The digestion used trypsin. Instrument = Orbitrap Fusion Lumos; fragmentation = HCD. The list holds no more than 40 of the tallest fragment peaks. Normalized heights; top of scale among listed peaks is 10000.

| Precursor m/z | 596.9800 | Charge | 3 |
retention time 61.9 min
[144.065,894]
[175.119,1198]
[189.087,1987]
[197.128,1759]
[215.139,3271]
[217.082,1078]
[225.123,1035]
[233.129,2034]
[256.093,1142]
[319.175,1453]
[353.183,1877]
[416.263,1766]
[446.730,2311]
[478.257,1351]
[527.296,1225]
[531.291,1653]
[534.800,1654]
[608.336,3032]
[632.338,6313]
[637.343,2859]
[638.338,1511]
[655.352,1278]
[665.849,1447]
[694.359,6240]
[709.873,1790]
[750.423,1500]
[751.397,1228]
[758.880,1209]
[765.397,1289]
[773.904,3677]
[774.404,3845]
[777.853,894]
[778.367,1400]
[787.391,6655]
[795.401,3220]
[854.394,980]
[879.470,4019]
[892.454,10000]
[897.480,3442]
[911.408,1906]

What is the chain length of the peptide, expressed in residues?
It has 14 residues.

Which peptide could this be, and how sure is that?
ELQQRLEPYTDQLR (0.99)

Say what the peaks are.
y7 at 892.454, y5 at 632.338, b7-H2O at 879.470, y12^2 isotope at 774.404, y12^2 at 773.904, b7 at 897.480, a2 at 215.139, y6 at 795.401, b5-H2O at 637.343, y7^2 at 446.730, int(TD-CO) at 189.087, b3-H2O at 353.183, y11^2 at 709.873, y3 at 416.263, y4 at 531.291, b6-H2O at 750.423, b5-H2O^2 at 319.175, y6-NH3 at 778.367, y12-NH3^2 at 765.397, b5 at 655.352, int(QRLE) at 527.296, y1 at 175.119, int(TD) at 217.082, b2-H2O at 225.123

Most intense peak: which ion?
The peak at m/z 892.454 comes from y7, that is, the last 7 residues (PYTDQLR), charge 1+.